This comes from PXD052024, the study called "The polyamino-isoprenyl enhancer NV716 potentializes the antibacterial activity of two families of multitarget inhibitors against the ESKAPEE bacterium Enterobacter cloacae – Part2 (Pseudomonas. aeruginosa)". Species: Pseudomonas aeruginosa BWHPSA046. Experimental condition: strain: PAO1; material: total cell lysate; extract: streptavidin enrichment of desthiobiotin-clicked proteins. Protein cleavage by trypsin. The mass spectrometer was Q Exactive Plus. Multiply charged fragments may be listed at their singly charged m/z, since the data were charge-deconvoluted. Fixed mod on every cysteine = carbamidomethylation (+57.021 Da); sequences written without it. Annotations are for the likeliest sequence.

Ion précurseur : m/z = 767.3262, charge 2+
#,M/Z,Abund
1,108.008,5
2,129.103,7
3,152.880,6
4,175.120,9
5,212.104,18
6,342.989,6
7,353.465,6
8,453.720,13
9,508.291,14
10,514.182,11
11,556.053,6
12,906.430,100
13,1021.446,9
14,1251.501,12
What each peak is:
- y1+, 175.120
- y4+, 508.291
- y8+, 906.430
- y8++, 453.720
- y9+, 1021.446
- y11+, 1251.501
- b2+, 212.104
- int. PADDD, 514.182
Potential peptides: {"NPADDDPGEDGLYR": "probable"}
Mods: none; Calculated mass: 1532.6379 Da; Precursor mass error: -0.1 ppm; Residues whose order the peaks leave open: N1-P2, P7-D10, G11-Y13